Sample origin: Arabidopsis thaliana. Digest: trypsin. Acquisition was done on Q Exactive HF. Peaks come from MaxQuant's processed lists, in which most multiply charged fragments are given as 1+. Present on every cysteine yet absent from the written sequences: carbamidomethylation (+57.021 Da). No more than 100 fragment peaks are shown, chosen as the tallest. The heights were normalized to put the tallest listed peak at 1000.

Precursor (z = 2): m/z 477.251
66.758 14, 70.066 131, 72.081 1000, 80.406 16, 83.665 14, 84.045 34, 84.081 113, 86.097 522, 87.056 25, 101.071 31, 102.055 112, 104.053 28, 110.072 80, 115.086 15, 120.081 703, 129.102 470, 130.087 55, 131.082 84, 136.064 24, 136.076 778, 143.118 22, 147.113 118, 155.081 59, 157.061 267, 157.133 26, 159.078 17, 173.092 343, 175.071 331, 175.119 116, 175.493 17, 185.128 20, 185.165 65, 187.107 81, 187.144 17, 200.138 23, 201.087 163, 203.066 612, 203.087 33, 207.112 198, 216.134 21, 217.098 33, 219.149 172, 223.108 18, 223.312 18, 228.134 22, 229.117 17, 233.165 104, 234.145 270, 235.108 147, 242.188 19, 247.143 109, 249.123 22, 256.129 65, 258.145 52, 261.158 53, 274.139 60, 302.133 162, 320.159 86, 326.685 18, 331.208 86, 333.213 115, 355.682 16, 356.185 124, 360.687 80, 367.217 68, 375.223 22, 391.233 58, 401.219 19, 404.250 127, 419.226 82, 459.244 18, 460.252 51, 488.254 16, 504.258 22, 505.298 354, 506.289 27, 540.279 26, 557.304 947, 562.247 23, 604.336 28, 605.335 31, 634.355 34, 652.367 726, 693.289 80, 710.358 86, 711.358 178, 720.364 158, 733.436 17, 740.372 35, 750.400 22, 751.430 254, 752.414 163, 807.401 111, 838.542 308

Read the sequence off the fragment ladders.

The 2+ precursor at m/z 477.251 corresponds to a neutral mass of 952.487 Da.

y fragments, read from the C-terminus, starting with one water and one proton (19.018):
y1 147.113: +128.095 = K
y2 234.145: +87.032 = S
y3 333.213: +99.068 = V
y4 404.250: +71.037 = A
y5 505.298: +101.048 = T
y6 652.367: +147.069 = F
y7 751.430: +99.063 = V
Going from the last y ion to the whole peptide (MH+): 202.06 = a gap, perhaps A + M, or D + S

The b series is read from the N-terminus and starts from a proton (1.007):
b2 203.066: +202.059 = a gap, perhaps A + M, or D + S
b3 302.133: +99.067 = V

Reading, N- to C-terminus: <gap 202.059>VFTAVSK (unresolved stretches are given as masses).

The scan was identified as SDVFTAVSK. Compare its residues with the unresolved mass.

- SD: calculated 202.059, observed 202.059
Its calculated mass is 952.487 Da, and the precursor gives 952.487.

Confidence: high
Interpreted peaks:
72.081  immonium V
84.081  immonium K-17
120.081  immonium F
129.102  y1-18
130.087  y1-17
147.113  y1
155.081  internal TA-18
173.092  internal TA
175.071  a2
187.107  internal VS
203.066  b2
216.134  y2-18
219.149  internal VF-28
234.145  y2
247.143  internal VF
249.123  internal FT
258.145  internal AVS
274.139  a3
302.133  b3
320.159  internal FTA
326.685  y6^2
333.213  y3
367.217  y7-18^2
404.250  y4
419.226  internal VFTA
505.298  y5
634.355  y6-18
652.367  y6
751.430  y7